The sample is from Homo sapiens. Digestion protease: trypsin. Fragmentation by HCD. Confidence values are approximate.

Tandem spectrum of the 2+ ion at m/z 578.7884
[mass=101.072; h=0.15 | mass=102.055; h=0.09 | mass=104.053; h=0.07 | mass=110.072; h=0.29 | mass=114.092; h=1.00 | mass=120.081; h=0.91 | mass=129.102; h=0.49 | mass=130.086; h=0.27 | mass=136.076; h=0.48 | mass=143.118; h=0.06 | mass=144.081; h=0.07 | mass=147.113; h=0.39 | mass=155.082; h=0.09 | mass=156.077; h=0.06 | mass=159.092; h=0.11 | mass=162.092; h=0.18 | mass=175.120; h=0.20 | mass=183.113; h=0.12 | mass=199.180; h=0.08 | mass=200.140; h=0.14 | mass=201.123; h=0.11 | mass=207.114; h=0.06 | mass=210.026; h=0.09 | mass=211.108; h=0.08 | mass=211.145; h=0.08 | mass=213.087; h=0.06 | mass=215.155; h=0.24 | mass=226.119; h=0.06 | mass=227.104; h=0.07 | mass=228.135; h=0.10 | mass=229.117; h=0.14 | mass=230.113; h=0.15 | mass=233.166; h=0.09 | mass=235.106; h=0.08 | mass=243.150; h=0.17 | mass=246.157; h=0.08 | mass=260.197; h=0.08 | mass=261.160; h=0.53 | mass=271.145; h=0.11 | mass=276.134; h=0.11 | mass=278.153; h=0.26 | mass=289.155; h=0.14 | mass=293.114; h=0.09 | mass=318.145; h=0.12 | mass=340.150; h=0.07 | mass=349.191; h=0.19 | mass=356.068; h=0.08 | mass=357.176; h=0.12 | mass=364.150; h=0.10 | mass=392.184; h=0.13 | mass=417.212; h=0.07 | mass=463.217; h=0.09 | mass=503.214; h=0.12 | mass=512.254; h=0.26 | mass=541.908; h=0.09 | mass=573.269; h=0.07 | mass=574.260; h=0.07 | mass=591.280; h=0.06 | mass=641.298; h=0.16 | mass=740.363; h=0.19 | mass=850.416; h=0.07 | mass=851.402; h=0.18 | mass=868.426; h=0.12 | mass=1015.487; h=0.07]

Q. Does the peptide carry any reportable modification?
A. Yes, list acetylation on the N-terminus.

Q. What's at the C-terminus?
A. The residue is lysine (K).

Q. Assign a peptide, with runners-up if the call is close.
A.
1. [Acetyl]-VFQVEYAMK: 99%

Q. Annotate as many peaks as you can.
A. 101.072 is imm. Q, 102.055 is imm. E, 104.053 is imm. M, 114.092 is a1, 120.081 is imm. F, 129.102 is y1-H2O, 130.086 is y1-NH3, 136.076 is imm. Y, 147.113 is y1, 200.140 is internal-QV-CO, 201.123 is internal-VE-CO, 207.114 is internal-YA-CO, 211.108 is internal-VE-H2O, 228.135 is internal-QV, 229.117 is internal-VE, 235.106 is internal-YA, 261.160 is a2, 271.145 is b2-H2O, 276.134 is internal-FQ, 278.153 is y2, 289.155 is b2, 293.114 is internal-EY, 349.191 is y3, 357.176 is internal-QVE, 364.150 is internal-EYA, 392.184 is internal-VEY, 417.212 is b3, 463.217 is internal-VEYA, 512.254 is y4, 641.298 is y5, 740.363 is y6, 850.416 is y7-H2O, 851.402 is y7-NH3, 868.426 is y7, 1015.487 is y8

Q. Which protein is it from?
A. Proteasome subunit alpha type-3 (PSMA3, P25788), residues 21 to 29.

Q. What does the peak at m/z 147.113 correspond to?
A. At m/z 147.113: y1, corresponding to the last residue (K), charge 1+.

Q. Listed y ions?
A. y1, y2, y3, y4, y5, y6, y7 and y8.